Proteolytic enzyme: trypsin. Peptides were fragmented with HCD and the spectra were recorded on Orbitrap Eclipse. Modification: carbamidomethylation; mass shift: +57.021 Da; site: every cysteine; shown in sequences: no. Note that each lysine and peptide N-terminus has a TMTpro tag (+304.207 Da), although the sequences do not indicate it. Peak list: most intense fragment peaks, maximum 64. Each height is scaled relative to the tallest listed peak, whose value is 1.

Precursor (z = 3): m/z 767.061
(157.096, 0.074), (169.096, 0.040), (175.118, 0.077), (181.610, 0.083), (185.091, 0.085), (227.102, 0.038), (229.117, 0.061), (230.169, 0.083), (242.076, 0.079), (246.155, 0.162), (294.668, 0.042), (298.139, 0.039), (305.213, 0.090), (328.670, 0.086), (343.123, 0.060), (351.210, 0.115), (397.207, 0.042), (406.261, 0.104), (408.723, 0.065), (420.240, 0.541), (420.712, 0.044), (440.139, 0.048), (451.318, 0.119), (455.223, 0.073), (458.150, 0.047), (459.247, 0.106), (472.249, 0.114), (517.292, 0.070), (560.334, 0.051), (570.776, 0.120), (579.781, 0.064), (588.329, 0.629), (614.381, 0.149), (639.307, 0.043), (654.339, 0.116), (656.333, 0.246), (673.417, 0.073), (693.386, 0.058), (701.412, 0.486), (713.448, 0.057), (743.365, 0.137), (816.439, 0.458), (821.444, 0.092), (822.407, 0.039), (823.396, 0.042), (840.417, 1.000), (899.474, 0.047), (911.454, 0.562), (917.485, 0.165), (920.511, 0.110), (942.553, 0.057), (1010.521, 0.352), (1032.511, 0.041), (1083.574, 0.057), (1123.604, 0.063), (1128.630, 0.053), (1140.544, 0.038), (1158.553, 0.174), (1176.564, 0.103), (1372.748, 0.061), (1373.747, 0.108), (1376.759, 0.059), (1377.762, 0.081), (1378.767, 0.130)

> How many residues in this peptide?
Its length is 20 residues.

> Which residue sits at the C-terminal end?
R, arginine.

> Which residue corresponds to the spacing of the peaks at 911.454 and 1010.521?
The residue matching the gap of 99.067 is valine (V), residue mass 99.068.

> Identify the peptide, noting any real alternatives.
DPALDTN(deam)GSLVAPSPSPEAR
Estimated confidence: almost certain

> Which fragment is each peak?
157.096 is internal PS-CO, 169.096 is internal PA, 175.118 is y_1, 185.091 is internal PS, 227.102 is internal PE, 229.117 is internal LD, 246.155 is y_2, 298.139 is internal PEA, 305.213 is cleaved tag, 328.670 is y_6²⁺, 397.207 is internal PALD, 420.240 is b_1, 420.712 is y_8²⁺, 455.223 is y_4-NH3, 472.249 is y_4, 517.292 is b_2, 560.334 is a_3, 588.329 is b_3, 639.307 is y_6-NH3, 656.333 is y_6, 673.417 is a_4, 701.412 is b_4, 743.365 is y_7, 816.439 is b_5, 822.407 is y_8-H2O, 823.396 is y_8-NH3, 840.417 is y_8, 899.474 is b_6-H2O, 911.454 is y_9, 917.485 is b_6, 1010.521 is y_10, 1032.511 is b_7, 1123.604 is y_11, 1158.553 is b_9-H2O, 1176.564 is b_9

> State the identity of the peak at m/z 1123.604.
m/z 1123.604 is labelled y_11, which refers to the last 11 residues (LVAPSPSPEAR), charge 1+.

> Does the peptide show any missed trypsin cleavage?
Missed sites: 0.

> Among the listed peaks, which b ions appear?
b1, b2, b3, b4, b5, b6, b7 and b9.

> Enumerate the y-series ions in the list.
y1, y2, y4, y6, y7, y8, y9, y10 and y11.